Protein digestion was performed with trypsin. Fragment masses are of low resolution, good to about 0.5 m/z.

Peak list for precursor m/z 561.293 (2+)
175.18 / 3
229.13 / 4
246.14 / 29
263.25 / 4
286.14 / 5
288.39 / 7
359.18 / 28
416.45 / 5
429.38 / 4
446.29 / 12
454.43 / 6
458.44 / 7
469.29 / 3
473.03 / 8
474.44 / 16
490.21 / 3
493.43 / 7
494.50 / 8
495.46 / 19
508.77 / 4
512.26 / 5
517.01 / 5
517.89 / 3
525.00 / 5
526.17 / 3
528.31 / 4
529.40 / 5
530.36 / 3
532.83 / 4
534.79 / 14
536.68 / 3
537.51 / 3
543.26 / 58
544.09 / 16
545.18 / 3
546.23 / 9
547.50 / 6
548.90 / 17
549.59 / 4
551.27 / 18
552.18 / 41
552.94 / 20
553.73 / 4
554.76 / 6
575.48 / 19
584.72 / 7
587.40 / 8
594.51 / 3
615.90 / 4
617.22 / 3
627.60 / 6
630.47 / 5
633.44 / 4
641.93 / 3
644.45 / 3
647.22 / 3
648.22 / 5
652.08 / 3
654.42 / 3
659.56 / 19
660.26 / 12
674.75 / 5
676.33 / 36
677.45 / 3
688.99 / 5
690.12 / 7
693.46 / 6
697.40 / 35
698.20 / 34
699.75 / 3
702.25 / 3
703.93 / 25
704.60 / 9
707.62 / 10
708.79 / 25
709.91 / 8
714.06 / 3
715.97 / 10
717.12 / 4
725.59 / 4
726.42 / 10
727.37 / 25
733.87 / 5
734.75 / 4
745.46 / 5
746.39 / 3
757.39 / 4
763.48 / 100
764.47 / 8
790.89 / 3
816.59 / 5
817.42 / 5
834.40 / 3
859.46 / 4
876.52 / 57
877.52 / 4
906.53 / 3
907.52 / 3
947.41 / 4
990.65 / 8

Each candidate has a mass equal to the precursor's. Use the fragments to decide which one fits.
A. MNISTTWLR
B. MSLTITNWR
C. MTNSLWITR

The answer is MNISTTWLR, option A. b and y ion matches: 16 for A, 9 for B and 7 for C.

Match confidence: confident
Peak annotations: 175.18 (y1), 229.13 (b2-NH3), 246.14 (b2), 359.18 (b3), 446.29 (b4), 474.44 (y3), 552.18 (prec-H2O++), 575.48 (y4), 676.33 (y5), 677.45 (y5 13C), 745.46 (y6-H2O), 763.48 (y6), 764.47 (y6 13C), 834.40 (b7), 876.52 (y7), 877.52 (y7 13C), 990.65 (y8)